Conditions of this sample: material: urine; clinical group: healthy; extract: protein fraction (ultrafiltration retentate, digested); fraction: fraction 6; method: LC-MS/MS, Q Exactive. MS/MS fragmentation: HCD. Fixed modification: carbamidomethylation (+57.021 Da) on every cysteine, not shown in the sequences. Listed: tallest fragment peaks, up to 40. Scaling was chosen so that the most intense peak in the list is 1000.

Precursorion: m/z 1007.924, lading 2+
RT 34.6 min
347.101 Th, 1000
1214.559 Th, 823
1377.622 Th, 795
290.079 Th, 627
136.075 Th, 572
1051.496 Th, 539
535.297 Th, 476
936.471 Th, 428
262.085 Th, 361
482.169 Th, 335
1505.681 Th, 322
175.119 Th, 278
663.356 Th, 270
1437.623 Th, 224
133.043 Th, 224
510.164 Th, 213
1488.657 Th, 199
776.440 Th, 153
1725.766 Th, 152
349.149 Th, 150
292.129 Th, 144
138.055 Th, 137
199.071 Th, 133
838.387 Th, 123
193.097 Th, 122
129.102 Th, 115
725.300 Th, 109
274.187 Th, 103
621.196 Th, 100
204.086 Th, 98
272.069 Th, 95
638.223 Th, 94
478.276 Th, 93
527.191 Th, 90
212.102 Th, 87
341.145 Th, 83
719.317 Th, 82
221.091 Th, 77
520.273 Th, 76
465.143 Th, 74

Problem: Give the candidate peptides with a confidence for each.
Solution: CEGYQYYDCLQGGFVR, probability 0.99

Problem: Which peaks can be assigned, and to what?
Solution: 133.043: a(1), 136.075: immonium Y, 175.119: y(1), 193.097: int. GY-CO, 221.091: int. GY, 262.085: a(2), 272.069: b(2)-H2O, 274.187: y(2), 290.079: b(2), 292.129: int. YQ, 347.101: b(3), 349.149: int. GYQ, 478.276: y(4), 482.169: a(4), 510.164: b(4), 535.297: y(5), 621.196: b(5)-NH3, 638.223: b(5), 663.356: y(6), 776.440: y(7), 936.471: y(8), 1051.496: y(9), 1214.559: y(10), 1377.622: y(11), 1488.657: y(12)-NH3, 1505.681: y(12), 1725.766: y(14)

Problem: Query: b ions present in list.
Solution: b2, b3, b4 and b5.

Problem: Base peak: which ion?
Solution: m/z 347.101: b(3), the first 3 residues (CEG), charge 1+.

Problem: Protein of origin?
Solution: Fibulin-2 (FBLN2, P98095), residues 65 to 80.